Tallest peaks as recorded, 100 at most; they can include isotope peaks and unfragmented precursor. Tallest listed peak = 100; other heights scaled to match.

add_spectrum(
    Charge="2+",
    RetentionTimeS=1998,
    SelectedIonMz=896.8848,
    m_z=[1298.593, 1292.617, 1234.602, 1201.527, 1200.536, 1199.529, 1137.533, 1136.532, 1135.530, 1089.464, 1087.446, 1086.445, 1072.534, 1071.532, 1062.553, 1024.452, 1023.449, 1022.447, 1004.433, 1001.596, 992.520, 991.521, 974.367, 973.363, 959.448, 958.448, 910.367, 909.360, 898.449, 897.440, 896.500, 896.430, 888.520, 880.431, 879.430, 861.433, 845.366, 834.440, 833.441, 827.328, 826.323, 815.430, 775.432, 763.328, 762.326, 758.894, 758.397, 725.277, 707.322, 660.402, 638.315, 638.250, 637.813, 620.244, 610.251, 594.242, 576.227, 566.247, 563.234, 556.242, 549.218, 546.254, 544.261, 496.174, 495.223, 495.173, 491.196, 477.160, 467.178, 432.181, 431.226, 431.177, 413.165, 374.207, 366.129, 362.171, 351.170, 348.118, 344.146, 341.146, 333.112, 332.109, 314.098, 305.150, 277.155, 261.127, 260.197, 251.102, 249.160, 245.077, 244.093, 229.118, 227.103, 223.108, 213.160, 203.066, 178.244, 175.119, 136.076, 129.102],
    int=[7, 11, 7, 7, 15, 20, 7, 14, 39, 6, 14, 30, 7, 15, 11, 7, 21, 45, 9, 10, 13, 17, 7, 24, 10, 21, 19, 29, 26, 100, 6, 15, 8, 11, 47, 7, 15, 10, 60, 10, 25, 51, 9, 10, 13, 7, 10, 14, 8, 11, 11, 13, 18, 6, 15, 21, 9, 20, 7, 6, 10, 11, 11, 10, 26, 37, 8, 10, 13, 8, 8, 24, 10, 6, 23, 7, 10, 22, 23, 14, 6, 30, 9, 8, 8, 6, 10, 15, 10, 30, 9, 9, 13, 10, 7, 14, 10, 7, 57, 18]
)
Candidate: YSDEVIIM[Oxidation]TDDGSM[Oxidation]GK - 99%
Mods: oxidation on M8 and oxidation on M14; Precursor error: +0.4 ppm; Matched intensity: 51%; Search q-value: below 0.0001; Neutral mass: 1791.755 Da; Order not shown by the fragments: Y1-S2, G12-S13, M14-K16
Fragment annotation:
129.102: y1-H2O
136.076: Imm-Y
223.108: a2
251.102: b2
314.098: SDE-H2O internal
332.109: SDE internal
333.112: SDE internal 13C
344.146: DEV internal
348.118: b3-H2O
351.170: y3
366.129: b3
374.207: y4-CH4SO
431.177: SDEV internal
431.226: y5-CH4SO
432.181: SDEV internal 13C
467.178: a4
477.160: b4-H2O
495.173: b4
495.223: y5
496.174: b4 13C
546.254: y6-CH4SO
566.247: a5
576.227: b5-H2O
594.242: b5
610.251: y6
707.322: b6
725.277: y7
762.326: y8-CH4SO
763.328: y8-CH4SO 13C
826.323: y8
827.328: y8 13C
909.360: y9-CH4SO
910.367: y9-CH4SO 13C
973.363: y9
974.367: y9 13C
1022.447: y10-CH4SO
1023.449: y10-CH4SO 13C
1024.452: y10-CH4SO 13C2
1086.445: y10
1087.446: y10 13C
1135.530: y11-CH4SO
1136.532: y11-CH4SO 13C
1137.533: y11-CH4SO 13C2
1199.529: y11
1200.536: y11 13C
1234.602: y12-CH4SO
1298.593: y12

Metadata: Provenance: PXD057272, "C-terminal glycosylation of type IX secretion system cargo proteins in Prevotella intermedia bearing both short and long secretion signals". The sample was prepared from Prevotella intermedia ATCC 25611 = DSM 20706. Sample conditions: strain: ATCC 25611; medium: brain-heart infusion and tryptic soy broth with hemin, vitamin K and cysteine; time: 24 h growth. Digest: trypsin. Data acquired on Orbitrap Fusion Lumos.